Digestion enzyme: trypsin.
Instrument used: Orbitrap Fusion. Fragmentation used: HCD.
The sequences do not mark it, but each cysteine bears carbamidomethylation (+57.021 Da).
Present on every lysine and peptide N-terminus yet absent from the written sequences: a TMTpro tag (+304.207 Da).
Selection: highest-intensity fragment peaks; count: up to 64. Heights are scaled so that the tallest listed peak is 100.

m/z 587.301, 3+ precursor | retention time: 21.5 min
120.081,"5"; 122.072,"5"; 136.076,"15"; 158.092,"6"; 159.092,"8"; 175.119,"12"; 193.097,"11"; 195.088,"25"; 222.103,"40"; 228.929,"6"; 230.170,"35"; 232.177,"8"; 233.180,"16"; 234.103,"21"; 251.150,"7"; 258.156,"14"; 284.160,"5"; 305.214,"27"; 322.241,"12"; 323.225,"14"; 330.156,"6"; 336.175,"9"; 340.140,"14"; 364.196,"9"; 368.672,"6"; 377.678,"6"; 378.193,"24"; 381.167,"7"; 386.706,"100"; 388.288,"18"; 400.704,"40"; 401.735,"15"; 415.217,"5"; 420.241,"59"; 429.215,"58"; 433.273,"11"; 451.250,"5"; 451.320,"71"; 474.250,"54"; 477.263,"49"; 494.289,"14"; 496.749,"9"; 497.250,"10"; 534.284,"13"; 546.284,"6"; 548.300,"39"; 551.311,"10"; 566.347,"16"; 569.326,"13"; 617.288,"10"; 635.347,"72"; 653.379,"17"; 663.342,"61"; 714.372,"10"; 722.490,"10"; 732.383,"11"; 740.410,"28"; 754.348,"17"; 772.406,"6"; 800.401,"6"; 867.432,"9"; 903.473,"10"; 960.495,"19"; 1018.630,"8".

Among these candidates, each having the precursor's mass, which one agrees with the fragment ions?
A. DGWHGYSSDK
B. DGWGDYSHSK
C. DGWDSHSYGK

Pick A, DGWHGYSSDK.

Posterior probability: 0.99
Assigned peaks: 635.347: a3, 451.320: y1, 663.342: b3, 420.241: b1, 429.215: b5^2, 477.263: b2, 400.704: b4^2, 740.410: y4, 305.214: whole tag, 195.088: internal HG, 960.495: y6, 653.379: y3, 566.347: y2, 136.076: Imm-Y, 903.473: y5, 159.092: Imm-W, 381.167: internal GWH, 772.406: a4, 800.401: b4